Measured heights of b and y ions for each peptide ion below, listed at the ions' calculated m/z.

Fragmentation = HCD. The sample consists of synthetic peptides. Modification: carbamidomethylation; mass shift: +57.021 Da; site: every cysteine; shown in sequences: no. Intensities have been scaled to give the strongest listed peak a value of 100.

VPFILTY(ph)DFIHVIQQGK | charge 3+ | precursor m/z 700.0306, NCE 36
147.11	23	y1
197.13	64	b2
204.13	46	y2
332.19	40	y3
344.20	40	b3
405.24	31	y7^2
457.28	14	b4
460.25	38	y4
535.31	4	y9^2
573.34	72	y5
592.82	7	y10^2
672.40	53	y6
713.84	14	b11^2
714.34	29	y11^2
763.38	3	b12^2
764.86	66	y12^2
809.46	100	y7
821.41	72	y13^2
877.95	23	y14^2
922.55	21	y8
951.48	9	y15^2
1029.47	3	b8
1184.64	14	y10
1427.67	8	y11
1528.72	12	y12
1641.80	3	y13

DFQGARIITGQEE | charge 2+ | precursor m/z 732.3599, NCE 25
148.06	16	y1
263.10	15	b2
277.10	39	y2
391.16	9	b3
405.16	8	y3
448.18	5	b4
451.25	2	b8^2
462.18	18	y4
501.77	5	b9^2
519.22	2	b5
530.28	4	b10^2
563.23	47	y5
594.31	13	b11^2
601.31	8	y11^2
658.83	24	b12^2
675.32	13	b6
676.31	9	y6
788.40	16	b7
789.40	6	y7
901.49	100	b8
945.50	8	y8
1002.54	59	b9
1016.54	4	y9
1059.56	17	b10
1073.56	28	y10
1187.62	49	b11
1201.62	5	y11
1316.66	7	b12

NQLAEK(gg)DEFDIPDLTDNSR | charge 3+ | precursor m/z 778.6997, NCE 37
175.12	8	y1
243.11	37	b2
262.15	4	y2
356.19	16	b3
376.19	29	y3
427.23	5	b4
459.22	11	y8^2
491.22	9	y4
556.27	2	b5
592.27	24	y5
705.35	53	y6
798.41	1	b6
820.38	35	y7
917.43	100	y8
1030.52	9	y9
1145.54	5	y10
1292.61	3	y11
1304.58	2	b10
1421.65	1	y12

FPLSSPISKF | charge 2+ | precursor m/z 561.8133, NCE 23
166.09	11	y1
245.13	22	b2
294.18	6	y2
358.21	13	b3
381.21	7	y3
439.75	6	y8^2
445.24	8	b4
479.27	12	b9^2
488.28	100	y9^2
532.28	6	b5
591.35	13	y5
678.38	13	y6
742.41	19	b7
765.41	33	y7
829.45	15	b8
878.50	44	y8
957.54	9	b9
975.55	9	y9

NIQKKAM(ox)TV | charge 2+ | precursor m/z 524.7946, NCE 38
118.09	39	y1
219.13	79	y2
228.13	100	b2
356.19	30	b3
411.23	19	y7^2
467.77	26	y8^2
484.29	21	b4
565.30	86	y5
683.42	21	b6
693.40	85	y6
821.45	80	y7

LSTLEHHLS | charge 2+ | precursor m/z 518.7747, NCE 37
106.05	19	y1
110.07	92	imm H
201.12	55	b2
219.13	16	y2
247.13	11	y4^2
356.19	100	y3
368.19	15	y6^2
409.71	16	b7^2
418.72	16	y7^2
462.23	12	y8^2
493.25	62	y4
622.29	47	y5
681.36	14	b6
735.38	33	y6
818.42	40	b7
836.43	34	y7
923.46	47	y8

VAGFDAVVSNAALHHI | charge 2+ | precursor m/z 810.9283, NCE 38
132.10	2	y1
171.11	60	b2
228.13	62	b3
269.16	100	y2
375.20	3	b4
406.22	94	y3
490.23	24	b5
519.30	20	y4
561.27	24	b6
566.32	15	y11^2
590.34	15	y5
660.34	7	b7
661.38	11	y6
775.42	13	y7
862.45	43	y8
961.52	49	y9
1060.59	20	y10
1131.63	13	y11
1246.65	12	y12
1450.74	3	y14

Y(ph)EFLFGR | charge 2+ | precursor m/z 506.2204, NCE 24
175.12	3	y1
232.14	48	y2
320.18	2	y5^2
373.08	84	b2
379.21	89	y3
492.29	58	y4
520.15	41	b3
633.23	11	b4
639.36	100	y5
768.40	6	y6
780.30	4	b5

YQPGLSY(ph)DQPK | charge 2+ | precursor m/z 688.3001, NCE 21
292.13	34	b2
542.74	100	y9^2
559.29	2	b5
606.77	1	y10^2
817.31	3	y6
987.42	1	y8
1084.47	55	y9

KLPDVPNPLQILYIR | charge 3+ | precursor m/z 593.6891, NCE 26
175.12	3	y1
242.19	4	b2
288.20	4	y2
325.70	3	b6^2
382.72	11	b7^2
403.25	2	y6^2
431.25	18	b8^2
451.27	18	y3
454.27	2	b4
487.79	5	b9^2
508.32	15	y8^2
551.82	8	b10^2
553.33	18	b5
564.35	26	y4
608.36	4	b11^2
613.87	5	y10^2
663.40	3	y11^2
677.43	38	y5
764.43	92	b7
769.44	2	y13^2
805.49	100	y6
918.58	4	y7
974.57	8	b9
1015.63	7	y8
1102.63	5	b10
1226.73	1	y10

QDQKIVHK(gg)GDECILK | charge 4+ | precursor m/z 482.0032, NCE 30
147.11	100	y1
244.09	19	b2
260.20	92	y2
267.16	8	y4^2
373.28	40	y3
464.90	22	b11^3
475.92	6	y11^3
500.25	6	b4
533.31	43	y4
538.77	42	y8^2
561.31	7	y13^3
593.63	6	b14^3
599.65	34	y14^3
607.30	49	y9^2
632.33	6	b10^2
656.84	31	y10^2
662.35	32	y5
696.85	9	b11^2
713.38	26	y11^2
776.86	7	b12^2
833.40	10	b13^2
834.40	44	y7
849.46	5	b7
1076.54	8	y8

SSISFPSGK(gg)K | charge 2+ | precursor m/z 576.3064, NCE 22
147.11	3	y1
175.07	3	b2
288.16	6	b3
315.68	2	y5^2
375.19	13	b4
389.22	2	y6^2
432.73	2	y7^2
446.27	2	y3
489.27	18	y8^2
522.26	6	b5
532.79	3	y9^2
533.30	4	y4
630.36	100	y5
777.43	26	y6
864.46	51	y7
977.54	5	y8
1005.50	3	b9

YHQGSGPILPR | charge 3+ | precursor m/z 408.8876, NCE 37
136.59	3	y2^2
175.12	72	y1
193.13	1	y3^2
272.17	95	y2
298.20	9	y5^2
301.13	71	b2
364.16	1	b7^2
385.26	100	y3
429.19	22	b3
486.21	6	b4
498.34	83	y4
573.24	2	b5
595.39	13	y5
630.26	30	b6
652.41	4	y6
727.32	1	b7
840.40	1	b8